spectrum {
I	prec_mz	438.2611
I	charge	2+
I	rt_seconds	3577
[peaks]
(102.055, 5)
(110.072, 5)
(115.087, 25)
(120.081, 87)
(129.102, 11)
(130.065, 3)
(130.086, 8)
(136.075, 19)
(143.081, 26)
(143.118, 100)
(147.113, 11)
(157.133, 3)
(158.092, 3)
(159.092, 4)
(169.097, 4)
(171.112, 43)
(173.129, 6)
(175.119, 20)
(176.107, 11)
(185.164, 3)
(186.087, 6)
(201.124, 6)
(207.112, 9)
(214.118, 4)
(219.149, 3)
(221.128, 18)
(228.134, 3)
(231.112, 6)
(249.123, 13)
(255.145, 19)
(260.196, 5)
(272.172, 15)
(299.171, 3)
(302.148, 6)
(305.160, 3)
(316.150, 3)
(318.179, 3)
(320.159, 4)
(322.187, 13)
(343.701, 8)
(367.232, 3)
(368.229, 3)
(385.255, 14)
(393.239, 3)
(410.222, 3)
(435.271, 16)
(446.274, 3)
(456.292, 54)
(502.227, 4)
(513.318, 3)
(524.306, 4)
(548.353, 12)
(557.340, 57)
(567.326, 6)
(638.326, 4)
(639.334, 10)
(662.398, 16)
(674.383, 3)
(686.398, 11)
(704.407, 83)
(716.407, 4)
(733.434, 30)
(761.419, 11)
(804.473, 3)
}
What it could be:
* AAANLIFR, 90%
Chemical formula: C40H66N12O10 | Calculated monoisotopic mass: 874.5025 Da | Explained intensity: 29% | Cleavages seen: 7 of 7 | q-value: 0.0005 | Order not fixed by the main ion series: none
Annotation: 175.119 is y1 +R; 322.187 is y2 +F; 435.271 is y3 +I; 548.353 is y4 +L; 662.398 is y5 +N; 733.434 is y6 +A; 804.473 is y7 +A; 143.081 is b2 +AA; 214.118 is b3 +A; 158.092 is y1-NH3; 305.160 is y2-NH3; 716.407 is y6-NH3; 115.087 is a2; 299.171 is int(ANL); 120.081 is F immonium

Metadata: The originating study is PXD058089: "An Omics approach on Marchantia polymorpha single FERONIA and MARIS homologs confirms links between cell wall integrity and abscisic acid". The sample comes from Marchantia polymorpha. Thalli with rhizoids ground, urea/DTT extraction, chloroform-methanol precipitation, trypsin digest; pooled library SCX StageTip fractionation; EASY-nLC 1200 C18 nanoLC, Q Exactive Plus, data-dependent Top15 HCD. Recorded for this sample: run type: fraction series; material: thallus with rhizoids; pooled conditions: Tak-1, Tak-2, Mpfer-1, Mpmri-1; extract: strong cation exchange fractionation; fraction: SCX fraction 8. Peptides were produced with trypsin as the protease. Fragmentation was carried out by HCD, with Q Exactive Plus as the instrument.